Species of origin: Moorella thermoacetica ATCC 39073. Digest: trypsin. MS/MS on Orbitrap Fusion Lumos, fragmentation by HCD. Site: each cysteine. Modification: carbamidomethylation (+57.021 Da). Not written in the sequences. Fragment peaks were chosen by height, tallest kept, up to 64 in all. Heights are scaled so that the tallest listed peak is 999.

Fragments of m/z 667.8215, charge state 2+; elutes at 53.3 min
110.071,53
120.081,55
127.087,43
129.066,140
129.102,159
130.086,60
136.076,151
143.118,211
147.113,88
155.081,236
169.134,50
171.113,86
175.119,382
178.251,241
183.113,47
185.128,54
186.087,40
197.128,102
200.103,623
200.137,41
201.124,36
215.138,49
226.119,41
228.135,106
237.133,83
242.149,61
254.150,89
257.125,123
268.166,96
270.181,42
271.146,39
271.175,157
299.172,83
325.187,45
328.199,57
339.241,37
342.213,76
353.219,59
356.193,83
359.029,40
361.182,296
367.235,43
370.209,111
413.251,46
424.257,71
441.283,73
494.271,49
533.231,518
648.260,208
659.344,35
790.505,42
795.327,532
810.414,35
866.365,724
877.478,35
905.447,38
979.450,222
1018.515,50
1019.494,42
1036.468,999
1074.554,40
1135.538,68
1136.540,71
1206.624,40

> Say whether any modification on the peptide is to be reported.
Nope.

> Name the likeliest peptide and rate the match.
{"GAAVGLAFDGDADR": "99%"}

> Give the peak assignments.
mz,ion
120.081,immonium F
129.066,b(2)
143.118,internal AV-CO
171.113,internal AV
175.119,y(1)
185.128,internal LA
200.103,b(3)
228.135,internal AVG
242.149,internal AAV
270.181,internal VGL
271.175,a(4)
299.172,b(4)
328.199,a(5)
356.193,b(5)
361.182,y(3)
533.231,y(5)
648.260,y(6)
795.327,y(7)
866.365,y(8)
979.450,y(9)
1036.468,y(10)
1135.538,y(11)
1136.540,y(11) isotope

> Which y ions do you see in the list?
y1, y3, y5, y6, y7, y8, y9, y10 and y11.

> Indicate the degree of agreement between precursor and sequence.
The m/z should be 667.8204 in theory, so the error is +1.7 ppm.

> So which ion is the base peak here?
m/z 1036.468 is y(10): the last 10 residues (GLAFDGDADR), charge 1+.